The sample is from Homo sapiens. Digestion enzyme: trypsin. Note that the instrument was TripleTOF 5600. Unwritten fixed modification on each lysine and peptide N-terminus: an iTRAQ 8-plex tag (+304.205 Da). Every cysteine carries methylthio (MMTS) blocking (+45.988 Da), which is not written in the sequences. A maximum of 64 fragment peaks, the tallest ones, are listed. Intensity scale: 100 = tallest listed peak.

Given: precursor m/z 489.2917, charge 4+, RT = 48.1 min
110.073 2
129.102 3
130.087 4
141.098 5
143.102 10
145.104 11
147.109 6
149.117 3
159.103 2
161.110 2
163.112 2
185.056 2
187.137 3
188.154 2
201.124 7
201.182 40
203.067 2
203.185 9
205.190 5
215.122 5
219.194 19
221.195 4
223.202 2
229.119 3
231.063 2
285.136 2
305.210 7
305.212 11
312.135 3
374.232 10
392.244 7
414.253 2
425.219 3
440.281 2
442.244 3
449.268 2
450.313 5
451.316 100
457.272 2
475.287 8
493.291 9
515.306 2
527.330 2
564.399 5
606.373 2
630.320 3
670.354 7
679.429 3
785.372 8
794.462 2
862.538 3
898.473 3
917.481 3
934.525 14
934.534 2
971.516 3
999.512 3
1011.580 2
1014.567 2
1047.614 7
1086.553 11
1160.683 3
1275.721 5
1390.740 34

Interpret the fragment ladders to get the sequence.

The uncharged mass of the precursor at m/z 489.2917 (4+) is 1953.138 Da.

In the y series, reading runs from the C-terminus and begins at water plus a proton (19.018):
y1 451.316: +432.298 = K(+304.21)
y2 564.399: +113.083 = L/I
y3 679.429: +115.030 = D
y4 794.462: +115.033 = D
Last y ion to MH+: 1159.68 = a gap of unknown composition

b series, read from the N-terminus, beginning at a proton (1.007):
b1 392.244: +391.237 = S with the terminal +304.21
b2 493.291: +101.047 = T
b3 606.373: +113.082 = L/I
b(n) 934.525: +328.152 = a gap of unknown composition
b(n) 1047.614: +113.089 = L/I
b(n) 1160.683: +113.069 = L/I
b(n) 1275.721: +115.038 = D
b(n) 1390.740: +115.019 = D
Difference between MH+ less water and the last b ion: 545.39 = a gap that may be K(+304.21) + L/I (this step gives no order)

Combined: STL[gap 328.152]LLDDLK. These steps give only the mass of each gap. Each L may be isoleucine.

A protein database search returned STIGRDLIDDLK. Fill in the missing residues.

328.152: GRD, 328.150 by calculation
The whole peptide comes to 1953.136 Da, against 1953.138 measured.

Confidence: very strong, 99%
Fragment ions: int DL-CO 201.124 | int DL 229.119 | intact tag 305.212 | b1 392.244 | y1 451.316 | b2-H2O 475.287 | b2 493.291 | b7-H2O^2+ 515.306 | y2 564.399 | b3 606.373 | y3 679.429 | y4 794.462 | b6 934.525 | b7 1047.614 | b8 1160.683 | b9 1275.721 | b10 1390.740